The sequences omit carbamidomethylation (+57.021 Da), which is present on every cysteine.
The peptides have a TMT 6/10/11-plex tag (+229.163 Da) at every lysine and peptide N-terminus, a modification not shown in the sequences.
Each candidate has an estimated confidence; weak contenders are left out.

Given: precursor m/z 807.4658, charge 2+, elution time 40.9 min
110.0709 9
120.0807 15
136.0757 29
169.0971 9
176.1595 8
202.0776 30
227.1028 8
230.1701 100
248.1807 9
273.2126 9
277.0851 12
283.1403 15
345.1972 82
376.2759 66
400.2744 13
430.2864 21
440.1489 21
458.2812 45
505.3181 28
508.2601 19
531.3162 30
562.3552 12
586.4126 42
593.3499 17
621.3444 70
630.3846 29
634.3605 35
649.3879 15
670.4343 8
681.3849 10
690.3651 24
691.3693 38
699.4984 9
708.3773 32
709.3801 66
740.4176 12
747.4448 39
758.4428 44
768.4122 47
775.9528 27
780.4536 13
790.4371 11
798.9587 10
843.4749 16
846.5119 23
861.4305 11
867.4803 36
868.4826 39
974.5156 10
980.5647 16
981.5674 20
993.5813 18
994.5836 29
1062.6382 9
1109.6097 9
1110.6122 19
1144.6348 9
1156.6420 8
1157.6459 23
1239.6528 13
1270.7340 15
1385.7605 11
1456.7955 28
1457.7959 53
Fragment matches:
  376.2759 y1 +K
  505.3181 y2 +E
  634.3605 y3 +E
  747.4448 y4 +I
  846.5119 y5 +V
  993.5813 y6 +F
  1156.6420 y7 +Y
  345.1972 b1 +D
  458.2812 b2 +L
  621.3444 b3 +Y
  768.4122 b4 +F
  867.4803 b5 +V
  980.5647 b6 +I
  1109.6097 b7 +E
  430.2864 a2
  593.3499 a3
  740.4176 a4
  120.0807 Imm-F
  136.0757 Imm-Y
  230.1701 whole tag
  868.4826 b5 isotope
  981.5674 b6 isotope
Peptide: DLYFVIEEK
Probability: 99%
Elemental formula: C71[13C]8H122N12[15N]2O21; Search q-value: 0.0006; Neutral mass: 1612.917 Da; Residues whose order the peaks leave open: none

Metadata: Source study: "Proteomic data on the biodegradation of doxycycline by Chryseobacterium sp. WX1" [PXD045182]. Species: Chryseobacterium sp. P567. Sample details: strain: WX1; material: cells; time: 24 h; medium: doxycycline degradation medium. Digestion protease: trypsin. The mass spectrometer used was Orbitrap Exploris 480, with HCD as the fragmentation method.